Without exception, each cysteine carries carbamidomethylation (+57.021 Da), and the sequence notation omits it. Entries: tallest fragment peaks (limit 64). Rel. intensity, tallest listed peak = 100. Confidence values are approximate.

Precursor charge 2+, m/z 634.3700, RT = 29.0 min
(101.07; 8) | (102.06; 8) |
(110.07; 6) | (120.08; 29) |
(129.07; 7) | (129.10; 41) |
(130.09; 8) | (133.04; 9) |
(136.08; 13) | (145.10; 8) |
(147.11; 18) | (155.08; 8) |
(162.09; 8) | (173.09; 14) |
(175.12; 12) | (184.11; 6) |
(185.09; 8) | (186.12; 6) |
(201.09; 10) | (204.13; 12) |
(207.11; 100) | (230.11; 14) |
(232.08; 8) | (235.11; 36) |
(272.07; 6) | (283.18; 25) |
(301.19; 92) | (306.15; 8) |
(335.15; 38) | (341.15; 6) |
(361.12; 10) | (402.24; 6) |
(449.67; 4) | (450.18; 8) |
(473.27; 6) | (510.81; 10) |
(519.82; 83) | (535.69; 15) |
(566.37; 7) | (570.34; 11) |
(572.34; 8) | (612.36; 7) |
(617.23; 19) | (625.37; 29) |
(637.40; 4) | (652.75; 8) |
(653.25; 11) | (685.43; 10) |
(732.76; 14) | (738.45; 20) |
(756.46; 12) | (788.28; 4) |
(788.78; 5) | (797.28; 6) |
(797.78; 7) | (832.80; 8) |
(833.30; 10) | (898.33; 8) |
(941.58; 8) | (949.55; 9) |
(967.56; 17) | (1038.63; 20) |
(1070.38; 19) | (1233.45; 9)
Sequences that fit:
* GATPGKALVATPGK (confidence 99%)
Monoisotopic mass: 1266.7296 Da | Mass error: -3.3 ppm | Share of listed intensity explained: 52% | Bond coverage: 11 of 13 | Protein: Nucleolin (NCL, P19338) | Protein's organism: Homo sapiens | Neutral mass: 1266.725 Da
Explained peaks:
* 147.11 = y1+
* 204.13 = y2+
* 301.19 = y3+
* 402.24 = y4+
* 473.27 = y5+
* 572.34 = y6+
* 685.43 = y7+
* 756.46 = y8+
* 941.58 = y10+
* 1038.63 = y11+
* 519.82 = y11++
* 570.34 = y12++
* 129.07 = b2+
* 230.11 = b3+
* 967.56 = b11+
* 129.10 = y1-H2O+
* 130.09 = y1-NH3+
* 186.12 = y2-H2O+
* 283.18 = y3-H2O+
* 738.45 = y8-H2O+
* 510.81 = y11-H2O++
* 949.55 = b11-H2O+
* 101.07 = a2+
* 625.37 = parent-H2O++
* 145.10 = internal AT-CO
* 155.08 = internal PG
* 173.09 = internal AT
* 566.37 = internal PGKALV

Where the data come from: The sample originates from Homo sapiens. Experimental condition: strain: K562; material: cytoplasmic fraction; extract: total protein; method: nanoLC-MS/MS Q Exactive Plus, data-dependent. The enzyme used for digestion was trypsin. How were the ions fragmented? By HCD.